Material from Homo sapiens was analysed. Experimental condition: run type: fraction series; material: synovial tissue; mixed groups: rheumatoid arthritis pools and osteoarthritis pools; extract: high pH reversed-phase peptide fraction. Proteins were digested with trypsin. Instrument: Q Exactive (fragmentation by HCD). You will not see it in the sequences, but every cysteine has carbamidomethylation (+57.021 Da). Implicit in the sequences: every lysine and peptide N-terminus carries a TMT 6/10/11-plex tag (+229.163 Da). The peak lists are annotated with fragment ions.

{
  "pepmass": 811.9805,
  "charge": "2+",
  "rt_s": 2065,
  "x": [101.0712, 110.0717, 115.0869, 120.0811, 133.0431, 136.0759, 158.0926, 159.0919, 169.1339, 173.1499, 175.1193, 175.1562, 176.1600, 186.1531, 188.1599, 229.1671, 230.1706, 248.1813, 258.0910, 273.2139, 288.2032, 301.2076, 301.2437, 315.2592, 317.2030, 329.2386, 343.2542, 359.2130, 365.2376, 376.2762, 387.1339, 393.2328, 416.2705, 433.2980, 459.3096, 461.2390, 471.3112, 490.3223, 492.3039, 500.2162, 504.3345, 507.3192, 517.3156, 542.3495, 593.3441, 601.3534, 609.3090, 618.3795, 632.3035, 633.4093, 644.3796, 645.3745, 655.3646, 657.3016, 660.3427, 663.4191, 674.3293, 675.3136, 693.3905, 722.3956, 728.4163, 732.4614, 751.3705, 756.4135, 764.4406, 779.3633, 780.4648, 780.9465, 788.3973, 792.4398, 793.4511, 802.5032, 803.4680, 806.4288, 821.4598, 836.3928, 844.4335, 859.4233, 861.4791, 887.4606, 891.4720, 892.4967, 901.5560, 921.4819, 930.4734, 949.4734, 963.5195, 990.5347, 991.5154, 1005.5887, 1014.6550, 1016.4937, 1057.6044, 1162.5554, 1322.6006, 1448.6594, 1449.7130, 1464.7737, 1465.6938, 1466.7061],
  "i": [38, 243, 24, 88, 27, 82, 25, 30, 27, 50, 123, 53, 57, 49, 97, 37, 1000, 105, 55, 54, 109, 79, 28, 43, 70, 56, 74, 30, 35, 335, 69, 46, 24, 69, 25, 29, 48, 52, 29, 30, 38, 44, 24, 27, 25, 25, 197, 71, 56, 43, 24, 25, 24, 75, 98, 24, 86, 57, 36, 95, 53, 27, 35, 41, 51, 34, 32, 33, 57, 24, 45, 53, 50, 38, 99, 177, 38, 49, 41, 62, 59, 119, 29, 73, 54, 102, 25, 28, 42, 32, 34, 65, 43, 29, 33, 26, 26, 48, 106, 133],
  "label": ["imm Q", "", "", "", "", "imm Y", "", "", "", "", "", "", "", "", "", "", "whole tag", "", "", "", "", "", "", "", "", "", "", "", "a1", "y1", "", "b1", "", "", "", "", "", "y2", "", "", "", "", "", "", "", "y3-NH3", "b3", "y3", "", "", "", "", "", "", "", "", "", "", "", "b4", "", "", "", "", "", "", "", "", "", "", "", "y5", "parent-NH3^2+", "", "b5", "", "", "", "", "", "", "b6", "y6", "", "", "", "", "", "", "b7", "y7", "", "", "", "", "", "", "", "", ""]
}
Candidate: YTDLVAIQNK
Conf.: 99%
PTMs: only the fixed ones | Chemical formula: C68[13C]8H125N15[15N]2O21 | Calculated monoisotopic mass: 1621.9445 Da | Mass error: +1.2 ppm | Explained intensity: 35% | Precursor neutral mass: 1621.946 Da | Stretches of unproven order: T2-D3